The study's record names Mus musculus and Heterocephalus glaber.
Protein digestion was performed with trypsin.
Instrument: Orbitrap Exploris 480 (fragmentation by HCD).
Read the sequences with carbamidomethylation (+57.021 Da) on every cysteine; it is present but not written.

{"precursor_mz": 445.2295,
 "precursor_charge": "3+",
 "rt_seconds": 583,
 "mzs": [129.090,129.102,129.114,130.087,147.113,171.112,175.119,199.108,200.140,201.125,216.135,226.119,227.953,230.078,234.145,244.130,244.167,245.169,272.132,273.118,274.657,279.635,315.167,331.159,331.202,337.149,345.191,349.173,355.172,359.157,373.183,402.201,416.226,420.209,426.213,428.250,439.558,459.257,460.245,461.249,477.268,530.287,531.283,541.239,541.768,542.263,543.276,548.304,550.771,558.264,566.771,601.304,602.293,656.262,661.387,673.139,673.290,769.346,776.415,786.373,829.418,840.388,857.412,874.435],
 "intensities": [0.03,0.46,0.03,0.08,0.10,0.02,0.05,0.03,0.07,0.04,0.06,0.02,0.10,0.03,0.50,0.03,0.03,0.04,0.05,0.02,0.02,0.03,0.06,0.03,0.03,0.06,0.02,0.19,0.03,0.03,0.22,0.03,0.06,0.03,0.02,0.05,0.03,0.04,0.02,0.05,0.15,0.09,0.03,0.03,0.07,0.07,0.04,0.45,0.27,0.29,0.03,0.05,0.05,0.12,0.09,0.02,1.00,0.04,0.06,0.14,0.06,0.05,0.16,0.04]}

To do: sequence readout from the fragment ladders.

The 3+ precursor ion, m/z 445.2295, has neutral mass 1332.667 Da.

y-ion ladder, read starting at the C-terminus, from H2O plus a proton (19.018):
y1 147.113: +128.095 = K
y2 234.145: +87.032 = S
y3 349.173: +115.028 = D
y4 477.268: +128.095 = K
y5 548.304: +71.036 = A
y6 661.387: +113.083 = L/I
y7 776.415: +115.028 = D
Spacing between the final y ion and MH+: 557.26 = a gap of unknown composition

Reading the b ions from the N-terminus, with a proton (1.007) as the start:
b2 272.132: +271.125 = tentatively D + R, order unknown
b3 373.183: +101.051 = T
b5 558.264: +185.081 = tentatively A + N, or G + Q, order unknown
b6 673.290: +115.026 = D
b7 786.373: +113.083 = L/I
b8 857.412: +71.039 = A

Together the steps give [271.125 Da]T[185.081 Da]DLAKDSK, with each open stretch written as its mass. Any L could be I.

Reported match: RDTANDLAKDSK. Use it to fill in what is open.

RD accounts for the 271.125 gap (calc. 271.128).
AN accounts for the 185.081 gap (calc. 185.080).
Whole peptide: calculated 1332.663 Da, measured 1332.667.

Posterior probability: 99%
Peak assignments: {"y(1)-18": 129.10, "a(1)": 129.11, "y(1)-17": 130.09, "y(1)": 147.11, "internal AK": 200.14, "y(2)-18": 216.14, "internal ND": 230.08, "y(2)": 234.15, "internal KD": 244.13, "b(2)": 272.13, "y(5)^2+": 274.66, "b(5)^2+": 279.64, "internal AKD": 315.17, "y(3)-18": 331.16, "y(6)^2+": 331.20, "b(6)^2+": 337.15, "a(3)": 345.19, "y(3)": 349.17, "b(3)-18": 355.17, "b(3)": 373.18, "internal AKDS": 402.20, "b(8)-18^2+": 420.21, "b(4)-18": 426.21, "internal DLAK": 428.25, "precursor-17^3+": 439.56, "y(4)-18": 459.26, "y(4)-17": 460.25, "y(4)": 477.27, "y(5)-17": 531.28, "b(5)-17": 541.24, "b(10)-18^2+": 541.77, "b(10)-17^2+": 542.26, "y(5)": 548.30, "b(10)^2+": 550.77, "b(5)": 558.26, "b(6)-17": 656.26, "y(6)": 661.39, "b(6)": 673.29, "b(7)-17": 769.35, "y(7)": 776.42, "b(7)": 786.37, "a(8)": 829.42, "b(8)-17": 840.39, "b(8)": 857.41}